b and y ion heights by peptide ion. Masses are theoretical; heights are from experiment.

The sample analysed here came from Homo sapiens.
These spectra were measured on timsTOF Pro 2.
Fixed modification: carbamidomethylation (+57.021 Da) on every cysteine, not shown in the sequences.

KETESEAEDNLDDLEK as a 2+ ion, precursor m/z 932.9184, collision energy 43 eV
276.155  53.6 y2,
359.193  48.6 b3,
389.239  89.5 y3,
488.235  100.0 b4,
504.266  52.0 y4,
619.293  47.0 y5,
704.310  81.2 b6,
732.377  39.2 y6,
775.347  55.8 b7,
846.420  66.3 y7,
904.389  47.0 b8,
961.447  68.5 y8,
1019.416  32.6 b9,
1090.490  42.5 y9,
1133.459  32.6 b10,
1161.527  55.2 y10,
1246.543  30.9 b11,
1290.570  27.1 y11,
1361.570  65.7 b12,
1377.602  60.8 y12,
1476.597  68.5 b13,
1607.692  44.2 y14

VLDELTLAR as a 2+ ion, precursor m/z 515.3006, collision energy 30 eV
213.160  1.8 b2,
246.156  1.7 y2,
328.187  3.1 b3,
359.240  4.3 y3,
457.229  1.3 b4,
460.288  20.0 y4,
573.372  20.6 y5,
671.361  0.8 b6,
702.414  21.4 y6,
817.441  100.0 y7,
930.525  23.3 y8

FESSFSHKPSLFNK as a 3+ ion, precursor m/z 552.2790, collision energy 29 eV
277.118  22.3 b2,
408.224  17.4 y3,
521.308  28.2 y4,
608.340  21.5 y5,
646.343  15.2 y11²⁺,
685.283  18.0 b6,
689.859  100.0 y12²⁺,
705.393  22.6 y6,
754.381  12.4 y13²⁺,
754.862  13.5 b13²⁺,
833.488  15.8 y7,
950.437  15.4 b8,
970.547  4.6 y8,
1134.521  18.0 b10

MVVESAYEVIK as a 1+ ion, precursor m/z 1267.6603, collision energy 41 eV
488.308  89.3 y4,
546.259  62.8 b5,
617.296  90.9 b6,
651.371  100.0 y5,
909.402  35.5 b8,
1008.471  90.9 b9,
1037.551  76.0 y9

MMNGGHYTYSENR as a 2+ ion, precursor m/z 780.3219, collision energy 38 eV
263.088  13.6 b2,
289.162  18.8 y2,
377.131  11.3 b3,
418.204  6.8 y3,
434.153  30.2 b4,
491.174  40.6 b5,
505.237  38.3 y4,
628.233  56.9 b6,
668.300  68.9 y5,
769.348  99.7 y6,
791.296  28.4 b7,
892.344  37.7 b8,
932.411  100.0 y7,
1055.407  11.6 b9,
1069.470  47.6 y8,
1126.491  32.0 y9,
1142.439  13.2 b10,
1183.513  21.1 y10,
1271.482  2.0 b11,
1297.556  22.2 y11,
1428.596  20.4 y12

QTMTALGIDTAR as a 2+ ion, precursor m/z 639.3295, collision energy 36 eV
347.204  25.1 y3,
361.154  34.9 b3,
462.231  70.9 y4,
575.315  29.1 y5,
632.336  56.7 y6,
646.323  8.4 b6,
703.344  32.7 b7,
745.420  100.0 y7,
816.457  34.2 y8,
917.505  29.1 y9,
1048.546  60.0 y10,
1149.593  22.2 y11

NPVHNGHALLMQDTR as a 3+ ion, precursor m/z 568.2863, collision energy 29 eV
276.167  85.3 y2,
378.680  40.9 b7²⁺,
391.194  57.7 y3,
448.230  73.8 b4,
470.741  100.0 b9²⁺,
650.293  49.7 y5,
696.844  73.1 y12²⁺,
746.378  89.3 y13²⁺,
763.377  47.0 y6,
876.461  62.4 y7,
947.498  63.8 y8,
1255.621  93.3 y11

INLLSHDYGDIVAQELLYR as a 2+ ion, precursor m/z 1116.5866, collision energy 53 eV
341.218  100.0 b3,
541.334  78.6 b5,
678.393  52.0 b6,
793.420  64.3 b7,
821.452  50.6 y6,
956.484  37.0 b8,
991.557  66.9 y8,
1104.641  61.0 y9,
1128.532  19.5 b10,
1219.668  51.3 y10,
1276.690  42.2 y11,
1439.753  39.0 y12